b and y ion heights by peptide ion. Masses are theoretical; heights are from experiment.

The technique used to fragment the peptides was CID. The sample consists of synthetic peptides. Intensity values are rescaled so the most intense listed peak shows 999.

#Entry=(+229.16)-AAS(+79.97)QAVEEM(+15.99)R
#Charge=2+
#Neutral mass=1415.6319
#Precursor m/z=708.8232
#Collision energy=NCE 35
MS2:
mz = 301.207 | intensity = 260 | id = b1; mz = 322.154 | intensity = 589 | id = y2; mz = 372.244 | intensity = 350 | id = b2; mz = 451.197 | intensity = 599 | id = y3; mz = 539.243 | intensity = 50 | id = b3;
mz = 580.240 | intensity = 839 | id = y4; mz = 679.308 | intensity = 549 | id = y5; mz = 738.339 | intensity = 350 | id = b5; mz = 750.345 | intensity = 420 | id = y6; mz = 837.407 | intensity = 989 | id = b6;
mz = 878.404 | intensity = 999 | id = y7; mz = 966.450 | intensity = 769 | id = b7; mz = 1045.402 | intensity = 160 | id = y8; mz = 1095.492 | intensity = 929 | id = b8; mz = 1116.439 | intensity = 120 | id = y9;
mz = 1242.527 | intensity = 150 | id = b9

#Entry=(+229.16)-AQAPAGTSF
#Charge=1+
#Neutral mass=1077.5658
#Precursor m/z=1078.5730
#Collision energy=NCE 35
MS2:
mz = 301.207 | intensity = 20 | id = b1; mz = 429.266 | intensity = 629 | id = b2; mz = 482.225 | intensity = 10 | id = y5; mz = 500.303 | intensity = 999 | id = b3; mz = 579.277 | intensity = 310 | id = y6;
mz = 597.356 | intensity = 80 | id = b4; mz = 650.314 | intensity = 130 | id = y7; mz = 668.393 | intensity = 270 | id = b5; mz = 725.414 | intensity = 250 | id = b6; mz = 778.373 | intensity = 50 | id = y8;
mz = 826.462 | intensity = 490 | id = b7; mz = 913.494 | intensity = 380 | id = b8

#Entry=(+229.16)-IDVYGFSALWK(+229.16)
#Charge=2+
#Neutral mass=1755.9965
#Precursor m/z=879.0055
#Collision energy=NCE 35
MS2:
mz = 343.254 | intensity = 140 | id = b1; mz = 376.276 | intensity = 320 | id = y1; mz = 458.281 | intensity = 999 | id = b2; mz = 490.792 | intensity = 10 | id = y6^2; mz = 557.350 | intensity = 360 | id = b3;
mz = 562.355 | intensity = 500 | id = y2; mz = 675.439 | intensity = 250 | id = y3; mz = 720.413 | intensity = 350 | id = b4; mz = 746.476 | intensity = 190 | id = y4; mz = 777.434 | intensity = 190 | id = b5;
mz = 833.508 | intensity = 320 | id = y5; mz = 924.503 | intensity = 210 | id = b6; mz = 980.577 | intensity = 140 | id = y6; mz = 1011.535 | intensity = 130 | id = b7; mz = 1037.598 | intensity = 529 | id = y7;
mz = 1082.572 | intensity = 210 | id = b8; mz = 1195.656 | intensity = 450 | id = b9; mz = 1200.661 | intensity = 559 | id = y8; mz = 1299.730 | intensity = 569 | id = y9; mz = 1381.735 | intensity = 160 | id = b10;
mz = 1414.757 | intensity = 340 | id = y10

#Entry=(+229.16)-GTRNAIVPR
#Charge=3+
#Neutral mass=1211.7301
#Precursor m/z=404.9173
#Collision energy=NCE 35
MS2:
mz = 136.589 | intensity = 33 | id = y2^2; mz = 175.119 | intensity = 316 | id = y1; mz = 186.124 | intensity = 33 | id = y3^2; mz = 242.666 | intensity = 50 | id = y4^2; mz = 272.172 | intensity = 733 | id = y2;
mz = 272.674 | intensity = 233 | id = b3^2; mz = 278.184 | intensity = 67 | id = y5^2; mz = 287.192 | intensity = 33 | id = b1; mz = 329.695 | intensity = 333 | id = b4^2; mz = 335.206 | intensity = 117 | id = y6^2;
mz = 365.214 | intensity = 300 | id = b5^2; mz = 371.240 | intensity = 749 | id = y3; mz = 388.239 | intensity = 366 | id = b2; mz = 413.256 | intensity = 100 | id = y7^2; mz = 421.756 | intensity = 466 | id = b6^2;
mz = 463.780 | intensity = 133 | id = y8^2; mz = 471.290 | intensity = 999 | id = b7^2; mz = 484.324 | intensity = 682 | id = y4; mz = 519.817 | intensity = 400 | id = b8^2; mz = 544.340 | intensity = 100 | id = b3;
mz = 555.361 | intensity = 350 | id = y5; mz = 669.404 | intensity = 266 | id = y6; mz = 729.421 | intensity = 17 | id = b5; mz = 825.505 | intensity = 33 | id = y7; mz = 842.505 | intensity = 67 | id = b6;
mz = 941.573 | intensity = 17 | id = b7

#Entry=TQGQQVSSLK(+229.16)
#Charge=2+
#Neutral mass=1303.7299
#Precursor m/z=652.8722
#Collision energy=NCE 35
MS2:
mz = 230.114 | intensity = 110 | id = b2; mz = 287.135 | intensity = 20 | id = b3; mz = 376.276 | intensity = 460 | id = y1; mz = 381.750 | intensity = 90 | id = y5^2; mz = 415.194 | intensity = 70 | id = b4;
mz = 445.779 | intensity = 20 | id = y6^2; mz = 489.360 | intensity = 200 | id = y2; mz = 509.808 | intensity = 20 | id = y7^2; mz = 538.319 | intensity = 90 | id = y8^2; mz = 543.252 | intensity = 120 | id = b5;
mz = 576.392 | intensity = 270 | id = y3; mz = 602.348 | intensity = 30 | id = y9^2; mz = 642.321 | intensity = 270 | id = b6; mz = 663.424 | intensity = 999 | id = y4; mz = 729.353 | intensity = 50 | id = b7;
mz = 762.492 | intensity = 380 | id = y5; mz = 816.385 | intensity = 50 | id = b8; mz = 890.551 | intensity = 210 | id = y6; mz = 929.469 | intensity = 160 | id = b9; mz = 1018.609 | intensity = 30 | id = y7;
mz = 1075.631 | intensity = 310 | id = y8

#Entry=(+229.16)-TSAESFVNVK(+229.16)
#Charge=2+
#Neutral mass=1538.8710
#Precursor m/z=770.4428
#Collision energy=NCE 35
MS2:
mz = 331.218 | intensity = 284 | id = b1; mz = 376.276 | intensity = 874 | id = y1; mz = 418.250 | intensity = 272 | id = b2; mz = 461.782 | intensity = 125 | id = y6^2; mz = 475.344 | intensity = 363 | id = y2;
mz = 489.287 | intensity = 307 | id = b3; mz = 561.821 | intensity = 11 | id = y8^2; mz = 589.387 | intensity = 919 | id = y3; mz = 605.337 | intensity = 125 | id = y9^2; mz = 618.330 | intensity = 931 | id = b4;
mz = 688.456 | intensity = 772 | id = y4; mz = 705.362 | intensity = 556 | id = b5; mz = 835.524 | intensity = 522 | id = y5; mz = 852.430 | intensity = 579 | id = b6; mz = 922.556 | intensity = 999 | id = y6;
mz = 951.498 | intensity = 738 | id = b7; mz = 1051.599 | intensity = 488 | id = y7; mz = 1065.541 | intensity = 704 | id = b8; mz = 1122.636 | intensity = 329 | id = y8; mz = 1164.610 | intensity = 715 | id = b9;
mz = 1209.668 | intensity = 556 | id = y9